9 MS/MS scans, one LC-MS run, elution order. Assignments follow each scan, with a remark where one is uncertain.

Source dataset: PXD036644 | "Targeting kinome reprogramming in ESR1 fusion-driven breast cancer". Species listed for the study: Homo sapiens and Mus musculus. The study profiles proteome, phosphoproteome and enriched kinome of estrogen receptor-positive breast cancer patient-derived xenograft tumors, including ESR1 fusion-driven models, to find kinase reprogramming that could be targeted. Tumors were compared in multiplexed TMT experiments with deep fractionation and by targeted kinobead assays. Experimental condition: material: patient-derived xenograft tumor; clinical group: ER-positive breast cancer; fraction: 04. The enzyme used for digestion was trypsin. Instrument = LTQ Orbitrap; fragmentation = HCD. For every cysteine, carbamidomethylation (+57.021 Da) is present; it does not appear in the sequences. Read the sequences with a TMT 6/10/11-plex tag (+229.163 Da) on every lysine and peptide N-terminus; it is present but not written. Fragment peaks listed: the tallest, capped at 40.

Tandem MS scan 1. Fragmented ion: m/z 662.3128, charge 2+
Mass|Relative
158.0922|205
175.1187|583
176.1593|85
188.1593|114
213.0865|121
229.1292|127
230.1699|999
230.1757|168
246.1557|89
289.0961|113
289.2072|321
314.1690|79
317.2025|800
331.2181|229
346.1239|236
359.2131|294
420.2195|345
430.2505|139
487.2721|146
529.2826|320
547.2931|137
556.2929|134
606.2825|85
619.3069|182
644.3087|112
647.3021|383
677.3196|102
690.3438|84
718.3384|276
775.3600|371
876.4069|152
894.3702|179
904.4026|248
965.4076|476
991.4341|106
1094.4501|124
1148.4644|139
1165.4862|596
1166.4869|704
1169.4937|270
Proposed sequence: EAGCAGESSAR, 99%
Chemical formula: C48[13C]4H87N16[15N]O21S
Error: +1.7 ppm
Protein match: Protein WWC3 (WWC3, Q9ULE0)
Location: 862-872
Protein's organism: Homo sapiens
Order not shown by the fragments: none
What each peak is:
175.1187,y1
246.1557,y2
420.2195,y4
606.2825,y6
677.3196,y7
894.3702,y9
965.4076,y10
359.2131,b1
430.2505,b2
487.2721,b3
647.3021,b4
718.3384,b5
775.3600,b6
904.4026,b7
991.4341,b8
158.0922,y1-NH3
229.1292,y2-NH3
331.2181,a1
619.3069,a4
690.3438,a5
876.4069,a7
289.0961,int(AGC)
230.1699,tag ion

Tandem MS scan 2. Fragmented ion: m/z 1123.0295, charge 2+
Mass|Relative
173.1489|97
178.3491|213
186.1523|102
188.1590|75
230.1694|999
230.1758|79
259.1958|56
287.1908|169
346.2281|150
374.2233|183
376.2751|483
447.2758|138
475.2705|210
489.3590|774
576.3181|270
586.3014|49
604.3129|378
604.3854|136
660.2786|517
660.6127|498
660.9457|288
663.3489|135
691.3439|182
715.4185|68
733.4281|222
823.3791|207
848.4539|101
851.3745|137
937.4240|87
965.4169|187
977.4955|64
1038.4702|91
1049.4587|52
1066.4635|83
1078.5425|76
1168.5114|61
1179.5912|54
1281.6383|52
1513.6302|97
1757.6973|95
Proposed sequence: GSTESCNTTTEDEDLK, 99%
Chemical formula: C84[13C]8H151N21[15N]2O39S
Error: -1.1 ppm
Order not shown by the fragments: none
What each peak is:
376.2751,y1
489.3590,y2
604.3854,y3
733.4281,y4
848.4539,y5
977.4955,y6
1078.5425,y7
1179.5912,y8
287.1908,b1
374.2233,b2
475.2705,b3
604.3129,b4
691.3439,b5
851.3745,b6
965.4169,b7
1066.4635,b8
715.4185,y4-H2O
586.3014,b4-H2O
259.1958,a1
346.2281,a2
447.2758,a3
576.3181,a4
663.3489,a5
823.3791,a6
937.4240,a7
1038.4702,a8
230.1694,tag ion

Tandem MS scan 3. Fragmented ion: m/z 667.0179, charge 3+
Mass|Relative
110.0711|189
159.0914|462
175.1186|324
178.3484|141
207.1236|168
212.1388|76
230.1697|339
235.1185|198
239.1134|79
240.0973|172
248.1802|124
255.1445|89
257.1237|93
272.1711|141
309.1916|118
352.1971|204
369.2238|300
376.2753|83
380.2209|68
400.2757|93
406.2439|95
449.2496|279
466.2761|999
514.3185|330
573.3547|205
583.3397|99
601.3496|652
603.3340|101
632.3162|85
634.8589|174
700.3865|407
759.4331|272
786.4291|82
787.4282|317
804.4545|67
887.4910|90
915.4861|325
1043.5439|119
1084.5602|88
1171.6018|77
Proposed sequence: GLNSWQQQQPHPPPR, 99%
Chemical formula: C86[13C]4H136N27[15N]O24
Error: -3.4 ppm
Protein match: Tensin-1 (Tns1, E9Q0S6)
Location: 817-831
Protein's organism: Mus musculus
Order not shown by the fragments: G1-L2
What each peak is:
175.1186,y1
272.1711,y2
369.2238,y3
466.2761,y4
603.3340,y5
700.3865,y6
1084.5602,y9
400.2757,b2
514.3185,b3
601.3496,b4
787.4282,b5
915.4861,b6
1043.5439,b7
1171.6018,b8
255.1445,y2-NH3
352.1971,y3-NH3
449.2496,y4-NH3
583.3397,b4-H2O
573.3547,a4
759.4331,a5
887.4910,a6
207.1236,int(PH-CO)
235.1185,int(PH)
257.1237,int(QQ)
110.0711,immonium H
159.0914,immonium W
230.1697,tag ion

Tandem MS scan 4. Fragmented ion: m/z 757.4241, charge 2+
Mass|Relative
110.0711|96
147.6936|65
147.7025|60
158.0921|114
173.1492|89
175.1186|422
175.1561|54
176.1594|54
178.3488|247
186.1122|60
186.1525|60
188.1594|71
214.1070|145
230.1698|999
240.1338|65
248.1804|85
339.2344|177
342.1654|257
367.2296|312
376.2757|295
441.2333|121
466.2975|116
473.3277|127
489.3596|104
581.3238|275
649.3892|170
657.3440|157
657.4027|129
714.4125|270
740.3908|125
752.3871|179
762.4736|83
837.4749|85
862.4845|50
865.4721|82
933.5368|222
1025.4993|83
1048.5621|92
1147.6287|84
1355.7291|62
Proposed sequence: HVDGNLCIK, 90%
Chemical formula: C60[13C]8H114N16[15N]2O18S
Error: -10.0 ppm
Protein match: Signal recognition particle 9 kDa protein (Srp9, P49962)
Location: 33-41
Protein's organism: Mus musculus
Order not shown by the fragments: G4-N5
What each peak is:
376.2757,y1
489.3596,y2
649.3892,y3
762.4736,y4
933.5368,y6
1048.5621,y7
1147.6287,y8
367.2296,b1
466.2975,b2
581.3238,b3
752.3871,b5
865.4721,b6
1025.4993,b7
339.2344,a1
837.4749,a6
110.0711,immonium H
230.1698,tag ion

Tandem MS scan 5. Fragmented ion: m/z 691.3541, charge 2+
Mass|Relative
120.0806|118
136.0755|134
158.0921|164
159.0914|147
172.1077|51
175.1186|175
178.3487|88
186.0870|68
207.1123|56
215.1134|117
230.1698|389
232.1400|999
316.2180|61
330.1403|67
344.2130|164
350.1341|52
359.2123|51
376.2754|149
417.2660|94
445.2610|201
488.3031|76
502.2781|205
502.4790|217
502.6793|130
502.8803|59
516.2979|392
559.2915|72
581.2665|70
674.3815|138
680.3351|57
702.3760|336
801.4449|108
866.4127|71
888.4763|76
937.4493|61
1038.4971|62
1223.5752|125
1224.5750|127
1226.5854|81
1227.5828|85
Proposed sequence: NTAWVSFDGR, 99%
Chemical formula: C59[13C]4H93N16[15N]O18
Error: -3.8 ppm
Order not shown by the fragments: F7-D8
What each peak is:
175.1186,y1
232.1400,y2
581.2665,y5
680.3351,y6
866.4127,y7
937.4493,y8
1038.4971,y9
344.2130,b1
445.2610,b2
516.2979,b3
702.3760,b4
801.4449,b5
888.4763,b6
158.0921,y1-NH3
215.1134,y2-NH3
330.1403,y3-NH3
316.2180,a1
417.2660,a2
488.3031,a3
674.3815,a4
350.1341,int(SFD)
120.0806,immonium F
159.0914,immonium W
230.1698,tag ion

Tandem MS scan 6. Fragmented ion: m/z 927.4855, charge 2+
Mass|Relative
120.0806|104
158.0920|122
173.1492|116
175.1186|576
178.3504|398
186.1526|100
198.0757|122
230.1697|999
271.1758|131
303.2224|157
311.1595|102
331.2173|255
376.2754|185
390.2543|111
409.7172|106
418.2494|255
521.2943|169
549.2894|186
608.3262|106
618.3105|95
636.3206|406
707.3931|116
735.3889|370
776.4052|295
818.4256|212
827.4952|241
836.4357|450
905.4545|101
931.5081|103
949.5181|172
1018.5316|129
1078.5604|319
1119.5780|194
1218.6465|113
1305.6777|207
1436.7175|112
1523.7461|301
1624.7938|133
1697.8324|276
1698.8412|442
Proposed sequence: TSMSVTLEQCSILR, 99%
Chemical formula: C74[13C]4H137N20[15N]O26S2
Error: -1.4 ppm
Order not shown by the fragments: Q9-L13
What each peak is:
175.1186,y1
776.4052,y6
905.4545,y7
1018.5316,y8
1119.5780,y9
1218.6465,y10
1305.6777,y11
1436.7175,y12
1523.7461,y13
331.2173,b1
418.2494,b2
549.2894,b3
636.3206,b4
735.3889,b5
836.4357,b6
949.5181,b7
1078.5604,b8
158.0920,y1-NH3
271.1758,y2-NH3
618.3105,b4-H2O
818.4256,b6-H2O
931.5081,b7-H2O
303.2224,a1
390.2543,a2
521.2943,a3
608.3262,a4
707.3931,a5
230.1697,tag ion

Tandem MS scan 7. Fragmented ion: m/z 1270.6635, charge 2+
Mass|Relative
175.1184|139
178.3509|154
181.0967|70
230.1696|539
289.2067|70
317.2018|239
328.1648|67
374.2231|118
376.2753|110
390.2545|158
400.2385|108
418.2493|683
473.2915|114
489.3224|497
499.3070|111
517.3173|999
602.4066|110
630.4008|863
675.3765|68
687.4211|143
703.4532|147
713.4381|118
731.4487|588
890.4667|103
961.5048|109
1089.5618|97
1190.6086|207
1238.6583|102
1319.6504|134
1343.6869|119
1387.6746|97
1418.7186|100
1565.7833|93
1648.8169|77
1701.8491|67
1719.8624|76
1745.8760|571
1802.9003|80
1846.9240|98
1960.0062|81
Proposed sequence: STVLTPM[Oxidation]FVETQASQGTLQTR, 65% / STVLTPM[Oxidation]FVETQASQGLTQTR, 30%
The peaks leave doubt about the order of one residue pair.
What each peak is, assuming the first:
175.1184,y1
675.3765,y6
890.4667,y8
961.5048,y9
1089.5618,y10
1190.6086,y11
1319.6504,y12
1418.7186,y13
1565.7833,y14
317.2018,b1
418.2493,b2
517.3173,b3
630.4008,b4
731.4487,b5
1648.8169,y15-CH4SO
1745.8760,y16-CH4SO
1846.9240,y17-CH4SO
1960.0062,y18-CH4SO
400.2385,b2-H2O
499.3070,b3-H2O
713.4381,b5-H2O
289.2067,a1
390.2545,a2
489.3224,a3
602.4066,a4
703.4532,a5
1238.6583,precursor-CH4SO++
230.1696,tag ion

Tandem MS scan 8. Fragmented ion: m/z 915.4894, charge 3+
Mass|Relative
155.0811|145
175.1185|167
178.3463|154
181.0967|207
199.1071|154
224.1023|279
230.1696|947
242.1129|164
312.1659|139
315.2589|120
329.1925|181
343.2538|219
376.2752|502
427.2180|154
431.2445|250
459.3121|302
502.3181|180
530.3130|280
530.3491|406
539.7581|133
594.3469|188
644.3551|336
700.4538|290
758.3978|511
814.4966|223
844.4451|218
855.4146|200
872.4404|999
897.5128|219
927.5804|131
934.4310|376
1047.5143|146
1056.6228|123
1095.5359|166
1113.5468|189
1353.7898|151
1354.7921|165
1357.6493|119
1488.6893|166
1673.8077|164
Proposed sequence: SNVNNNPGSITPTVELNGLAM[Oxidation]K, 90%
Chemical formula: C111[13C]8H200N30[15N]2O39S
Error: -4.2 ppm
Order not shown by the fragments: S1-N2, P7-S9, I10-L19, A20-M21
What each peak is:
376.2752,y1
594.3469,y3
431.2445,b2
530.3130,b3
644.3551,b4
758.3978,b5
872.4404,b6
1113.5468,b9
459.3121,y2-CH4SO
530.3491,y3-CH4SO
700.4538,y5-CH4SO
814.4966,y6-CH4SO
927.5804,y7-CH4SO
1056.6228,y8-CH4SO
1353.7898,y11-CH4SO
855.4146,b6-NH3
1095.5359,b9-H2O
502.3181,a3
844.4451,a6
224.1023,int(PGS-H2O)
242.1129,int(PGS)
427.2180,int(PTVE)
230.1696,tag ion
1354.7921,y11-CH4SO isotope
Probably mixed in: LMGCQDILENVPGR, 2+, precursor 915.97. Ions: y1 175.1185, y3 329.1925, y8 897.5128, b6 934.4310, b7 1047.5143, y12 1357.6493, y13 1488.6893

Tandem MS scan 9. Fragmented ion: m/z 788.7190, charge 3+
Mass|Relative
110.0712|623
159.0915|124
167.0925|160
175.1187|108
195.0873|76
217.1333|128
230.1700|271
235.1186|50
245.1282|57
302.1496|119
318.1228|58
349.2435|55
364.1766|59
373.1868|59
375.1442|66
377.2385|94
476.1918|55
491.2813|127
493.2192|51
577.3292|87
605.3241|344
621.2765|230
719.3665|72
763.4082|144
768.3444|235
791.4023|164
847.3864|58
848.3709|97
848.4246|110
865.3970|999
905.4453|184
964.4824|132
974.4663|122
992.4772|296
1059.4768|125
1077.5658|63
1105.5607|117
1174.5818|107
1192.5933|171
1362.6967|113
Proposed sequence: FNNWGGSLSLGHPFGATGCR, 99%
Chemical formula: C102[13C]4H155N30[15N]O29S
Error: -3.4 ppm
Protein match: Trifunctional enzyme subunit beta, mitochondrial (HADHB, P55084)
Location: 417-436
Protein's organism: Homo sapiens
Order not shown by the fragments: G15-A16, T17-C19
What each peak is:
175.1187,y1
493.2192,y4
621.2765,y6
768.3444,y7
865.3970,y8
1059.4768,y10
377.2385,b1
491.2813,b2
605.3241,b3
791.4023,b4
848.4246,b5
905.4453,b6
992.4772,b7
1105.5607,b8
1192.5933,b9
1362.6967,b11
318.1228,y2-NH3
375.1442,y3-NH3
476.1918,y4-NH3
847.3864,y8-H2O
848.3709,y8-NH3
974.4663,b7-H2O
1174.5818,b9-H2O
349.2435,a1
577.3292,a3
763.4082,a4
964.4824,a7
1077.5658,a8
167.0925,int(GH-CO)
195.0873,int(GH)
217.1333,int(PF-CO)
235.1186,int(HP)
245.1282,int(PF)
302.1496,int(PFG)
373.1868,int(PFGA)
110.0712,immonium H
159.0915,immonium W
230.1700,tag ion